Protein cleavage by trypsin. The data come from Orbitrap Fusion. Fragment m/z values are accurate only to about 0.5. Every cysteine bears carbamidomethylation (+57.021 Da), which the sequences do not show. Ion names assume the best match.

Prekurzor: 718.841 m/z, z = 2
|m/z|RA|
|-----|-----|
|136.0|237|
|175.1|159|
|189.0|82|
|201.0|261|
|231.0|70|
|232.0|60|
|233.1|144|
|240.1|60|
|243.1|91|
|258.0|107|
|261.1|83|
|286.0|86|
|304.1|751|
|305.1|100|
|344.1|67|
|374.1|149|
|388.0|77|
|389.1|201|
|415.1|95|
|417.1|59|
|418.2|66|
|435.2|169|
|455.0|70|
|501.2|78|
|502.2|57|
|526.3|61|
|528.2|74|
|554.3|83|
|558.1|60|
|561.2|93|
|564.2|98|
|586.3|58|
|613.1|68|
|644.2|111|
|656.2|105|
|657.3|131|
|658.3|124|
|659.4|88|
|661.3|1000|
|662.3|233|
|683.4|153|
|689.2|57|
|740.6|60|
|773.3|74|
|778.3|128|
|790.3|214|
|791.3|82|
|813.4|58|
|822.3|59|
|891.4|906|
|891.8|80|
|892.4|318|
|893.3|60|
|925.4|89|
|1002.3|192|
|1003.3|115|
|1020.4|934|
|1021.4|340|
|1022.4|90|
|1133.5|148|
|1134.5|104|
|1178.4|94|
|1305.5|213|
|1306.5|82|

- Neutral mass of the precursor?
  The value is 1435.667 Da, the product of (m/z − 1.00728) and 2.

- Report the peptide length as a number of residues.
  Length: 12 residues.

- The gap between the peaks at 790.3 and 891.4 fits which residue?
  The distance between the peaks is 101.1, which fits the residue mass of threonine (T), 101.0.

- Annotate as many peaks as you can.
  * 175.1 = y1+ +R
* 435.2 = y3+ +FL
* 564.2 = y4+ +E
* 661.3 = y5+ +P
* 790.3 = y6+ +E
* 891.4 = y7+ +T
* 1020.4 = y8+ +E
* 1133.5 = y9+ +I
* 1305.5 = y11+ +GD
* 189.0 = b2+ +MG
* 304.1 = b3+ +D
* 1002.3 = b9+
* 418.2 = y3-NH3+
* 773.3 = y6-NH3+
* 286.0 = b3-H2O+
* 528.2 = b5-H2O+
* 389.1 = a4+
* 644.2 = y5-NH3+ or y11-H2O++
* 662.3 = y5+ iso1
* 791.3 = y6+ iso1
* 1021.4 = y8+ iso1
* 1134.5 = y9+ iso1
* 1306.5 = y11+ iso1

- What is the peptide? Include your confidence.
  1. MGDIETEPEFLR (very high, 99%)